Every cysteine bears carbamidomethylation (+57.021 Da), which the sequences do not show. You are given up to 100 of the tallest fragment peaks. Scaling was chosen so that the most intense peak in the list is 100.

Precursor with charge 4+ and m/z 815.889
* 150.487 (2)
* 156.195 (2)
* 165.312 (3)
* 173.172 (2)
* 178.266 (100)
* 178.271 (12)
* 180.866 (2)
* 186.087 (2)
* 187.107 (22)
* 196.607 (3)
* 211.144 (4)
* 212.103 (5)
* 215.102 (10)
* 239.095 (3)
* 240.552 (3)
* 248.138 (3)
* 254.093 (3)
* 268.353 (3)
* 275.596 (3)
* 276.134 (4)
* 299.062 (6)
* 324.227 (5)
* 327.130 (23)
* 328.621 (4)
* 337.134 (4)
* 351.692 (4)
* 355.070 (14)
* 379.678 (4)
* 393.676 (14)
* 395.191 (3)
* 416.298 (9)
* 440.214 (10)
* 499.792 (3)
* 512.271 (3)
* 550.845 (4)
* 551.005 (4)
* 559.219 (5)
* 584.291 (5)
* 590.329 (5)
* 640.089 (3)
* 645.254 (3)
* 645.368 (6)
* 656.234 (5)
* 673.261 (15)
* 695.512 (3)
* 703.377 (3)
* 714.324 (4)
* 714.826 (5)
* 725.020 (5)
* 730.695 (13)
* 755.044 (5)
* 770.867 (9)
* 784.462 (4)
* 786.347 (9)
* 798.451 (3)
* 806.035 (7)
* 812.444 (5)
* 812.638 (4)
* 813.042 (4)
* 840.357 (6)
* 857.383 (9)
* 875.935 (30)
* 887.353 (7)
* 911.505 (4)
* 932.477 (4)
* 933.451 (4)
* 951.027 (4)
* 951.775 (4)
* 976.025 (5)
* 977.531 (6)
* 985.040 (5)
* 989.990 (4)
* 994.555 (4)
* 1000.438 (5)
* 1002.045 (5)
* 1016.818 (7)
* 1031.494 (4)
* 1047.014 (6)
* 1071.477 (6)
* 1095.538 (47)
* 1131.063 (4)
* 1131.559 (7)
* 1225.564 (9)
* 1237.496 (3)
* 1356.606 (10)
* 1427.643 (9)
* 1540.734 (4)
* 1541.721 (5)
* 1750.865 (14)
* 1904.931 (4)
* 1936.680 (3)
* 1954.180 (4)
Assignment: DVPEGM(ox)QNLAPNDLPLLAMEYCQGGDLRK
Match probability: 98%
Modifications: oxidation on M6
Elemental formula: C138H222N38O47S3
Calculated monoisotopic mass: 3259.5312 Da
Share of listed intensity explained: 46%
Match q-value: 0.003
Species: Homo sapiens
Observed mass: 3259.527 Da
Annotation: 187.11 a2; 215.10 b2; 324.23 int LPL; 327.13 int PND; 416.30 y3; 440.21 int PNDL; 559.22 int PEGM(ox)Q; 584.29 y15+++; 645.25 b6; 645.37 y6; 673.26 int PEGM(ox)QN; 714.32 y12++; 714.83 y12++ isotope; 730.70 y19+++; 770.87 y13++; 875.94 y15++; 887.35 b8; 932.48 y16++; 933.45 y8; 989.99 y17++; 1000.44 b9; 1047.01 y18++; 1071.48 b10; 1095.54 y19++; 1131.06 y20++; 1131.56 y20++ isotope; 1225.56 y10; 1356.61 y11; 1427.64 y12; 1540.73 y13; 1750.87 y15; 1904.93 b18

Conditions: The analysed material came from Homo sapiens. Sample conditions: material: recombinant IKKbeta with IkBalpha peptide. The protease used was trypsin. Acquired on Orbitrap Fusion Lumos.